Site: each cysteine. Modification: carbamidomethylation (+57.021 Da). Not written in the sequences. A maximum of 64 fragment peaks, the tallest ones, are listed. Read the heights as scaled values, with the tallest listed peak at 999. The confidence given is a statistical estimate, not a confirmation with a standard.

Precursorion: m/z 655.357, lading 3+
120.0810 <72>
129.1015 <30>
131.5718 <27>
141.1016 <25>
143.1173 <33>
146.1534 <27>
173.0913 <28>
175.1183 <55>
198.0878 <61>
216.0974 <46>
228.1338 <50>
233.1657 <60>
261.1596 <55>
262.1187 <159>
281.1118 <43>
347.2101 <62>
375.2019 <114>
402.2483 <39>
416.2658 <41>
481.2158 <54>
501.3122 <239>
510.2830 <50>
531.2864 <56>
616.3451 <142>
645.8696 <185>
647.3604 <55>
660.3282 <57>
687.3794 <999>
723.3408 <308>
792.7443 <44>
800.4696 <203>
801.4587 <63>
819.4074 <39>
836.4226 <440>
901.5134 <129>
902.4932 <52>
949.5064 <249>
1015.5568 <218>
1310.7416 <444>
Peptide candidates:
1. TQHNLELINTIADVNLR - 99%
Elemental formula: C84H142N26O28
Intensity explained: 65%
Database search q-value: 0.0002
From protein: Proteasome assembly chaperone 1 (LOC113498302, A0A7E5W1A8)
Precursor neutral mass: 1963.049 Da
Assignments:
* 175.12 = y1+
* 198.09 = int. NT-H2O
* 216.10 = int. NT
* 228.13 = int. NL
* 402.25 = y3+
* 481.22 = b4+
* 501.31 = y4+
* 616.35 = y5+
* 687.38 = y6+
* 723.34 = b6+
* 800.47 = y7+
* 819.41 = b7-NH3+
* 836.42 = b7+
* 901.51 = y8+
* 949.51 = b8+
* 1015.56 = y9+

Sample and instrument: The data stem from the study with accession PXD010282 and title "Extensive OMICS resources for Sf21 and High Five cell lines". The study covers Spodoptera frugiperda and Trichoplusia ni. The sample: strain: High Five; material: cells; extract: tryptic peptides, high pH reversed-phase prefractionated; method: MaxQuant Andromeda peak list, HCD FTMS. The sample was digested using trypsin. Peaks come from MaxQuant's processed lists, in which most multiply charged fragments are given as 1+.